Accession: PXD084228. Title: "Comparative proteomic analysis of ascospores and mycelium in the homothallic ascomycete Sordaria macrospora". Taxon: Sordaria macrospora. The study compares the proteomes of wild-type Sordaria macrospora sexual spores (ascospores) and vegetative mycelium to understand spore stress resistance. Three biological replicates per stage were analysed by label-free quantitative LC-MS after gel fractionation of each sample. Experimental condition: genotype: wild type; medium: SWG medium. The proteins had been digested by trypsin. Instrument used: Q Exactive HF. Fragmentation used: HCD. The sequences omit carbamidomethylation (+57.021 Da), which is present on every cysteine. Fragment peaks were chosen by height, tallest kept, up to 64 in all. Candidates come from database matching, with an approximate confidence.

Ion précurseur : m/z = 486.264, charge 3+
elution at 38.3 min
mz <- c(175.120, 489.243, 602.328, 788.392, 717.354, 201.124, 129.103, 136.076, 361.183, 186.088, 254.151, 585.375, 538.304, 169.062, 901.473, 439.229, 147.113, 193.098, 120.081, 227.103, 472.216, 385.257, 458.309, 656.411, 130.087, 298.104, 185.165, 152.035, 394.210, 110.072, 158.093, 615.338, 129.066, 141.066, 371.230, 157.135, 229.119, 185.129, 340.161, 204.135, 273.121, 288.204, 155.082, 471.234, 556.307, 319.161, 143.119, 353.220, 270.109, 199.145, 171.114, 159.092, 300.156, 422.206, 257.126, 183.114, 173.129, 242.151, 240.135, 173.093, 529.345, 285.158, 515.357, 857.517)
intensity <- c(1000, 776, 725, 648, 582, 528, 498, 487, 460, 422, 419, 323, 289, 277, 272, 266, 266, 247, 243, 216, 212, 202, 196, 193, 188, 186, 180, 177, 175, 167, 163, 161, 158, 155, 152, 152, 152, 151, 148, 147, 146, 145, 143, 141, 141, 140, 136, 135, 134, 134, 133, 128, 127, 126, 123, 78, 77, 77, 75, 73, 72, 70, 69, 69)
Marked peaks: y1 = 175.120, y3 = 361.183, y4 = 489.243, y5 = 602.328, y6 = 717.354, y7 = 788.392, y8 = 901.473, b2 = 186.088, b3 = 257.126, b6 = 556.307, y2-NH3 = 273.121, y4-H2O = 471.234, y4-NH3 = 472.216, b2-NH3 = 169.062, b4-H2O = 340.161, b5-H2O = 439.229, b6-H2O = 538.304, a2 = 158.093, int. AT-H2O = 155.082, int. IA-CO = 157.135, int. AT = 173.093, int. TV-CO = 173.129, int. TV-H2O = 183.114, int. IA = 185.129, int. VV = 199.145, int. TV = 201.124, int. DI = 229.119, int. IQ = 242.151, int. IAD = 300.156, int. ATVV = 371.230
Possible sequences: {"GQATVVIADIQADR": "99%"}
Modifications: none
Formula: C61H105N19O22
Monoisotopic mass: 1455.7682 Da
Matched intensity: 57%
Bonds covered: 9 of 13
From protein: Enoyl reductase (ER) domain-containing protein (SMACR_06812, A0A8S8ZI93)
Position in protein: 218-231